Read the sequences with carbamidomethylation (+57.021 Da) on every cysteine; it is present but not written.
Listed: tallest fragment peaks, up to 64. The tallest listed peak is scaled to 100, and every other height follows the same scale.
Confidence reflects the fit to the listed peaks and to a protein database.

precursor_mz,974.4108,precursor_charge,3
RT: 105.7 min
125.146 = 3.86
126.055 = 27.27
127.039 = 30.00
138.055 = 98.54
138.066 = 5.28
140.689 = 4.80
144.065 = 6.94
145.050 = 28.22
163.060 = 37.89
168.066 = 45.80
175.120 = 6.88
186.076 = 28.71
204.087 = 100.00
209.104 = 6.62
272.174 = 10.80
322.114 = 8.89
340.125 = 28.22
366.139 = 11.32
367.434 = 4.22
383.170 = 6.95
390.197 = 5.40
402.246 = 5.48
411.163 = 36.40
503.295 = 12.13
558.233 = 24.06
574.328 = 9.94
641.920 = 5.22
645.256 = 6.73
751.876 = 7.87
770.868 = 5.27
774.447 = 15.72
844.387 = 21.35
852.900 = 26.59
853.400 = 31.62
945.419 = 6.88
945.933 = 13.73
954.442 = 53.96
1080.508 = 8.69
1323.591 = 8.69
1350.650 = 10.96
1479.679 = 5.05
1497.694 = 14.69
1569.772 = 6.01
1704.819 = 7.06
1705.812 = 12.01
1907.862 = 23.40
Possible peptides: {"SDHAFSGN(+1216.42)DSLATLNR": "probable"}
Modifications: an N-glycan of composition HexNAc2Hex5 on N8
Formula: C116H185N25O62
From protein: 6-phosphogluconolactonase (AFUA_2G05240, Q4WHI9)
Order not fixed by the main ion series: S1-D2, G7-D9, S10-L11, L14-N15
Peak annotations: 175.120 (y1), 402.246 (y3), 503.295 (y4), 574.328 (y5), 774.447 (y7), 751.876 (y14²⁺), 340.125 (b3), 411.163 (b4), 558.233 (b5), 645.256 (b6), 322.114 (b3-H2O), 383.170 (a4), 138.055 (HexNAc fragment oxonium), 144.065 (HexNAc fragment oxonium), 168.066 (HexNAc-2H2O oxonium), 186.076 (HexNAc-H2O oxonium), 204.087 (HexNAc oxonium), 366.139 (HexHexNAc oxonium), 852.900 (Y0²⁺), 954.442 (Y1²⁺), 1704.819 (Y0), 1907.862 (Y1), 209.104 (int HA), 853.400 (Y0²⁺ 13C), 1705.812 (Y0 13C)

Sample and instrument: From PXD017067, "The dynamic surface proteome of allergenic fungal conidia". Experimental condition: strain: CEA10; material: resting conidia. The enzyme used for digestion was trypsin. Source instrument: Q Exactive.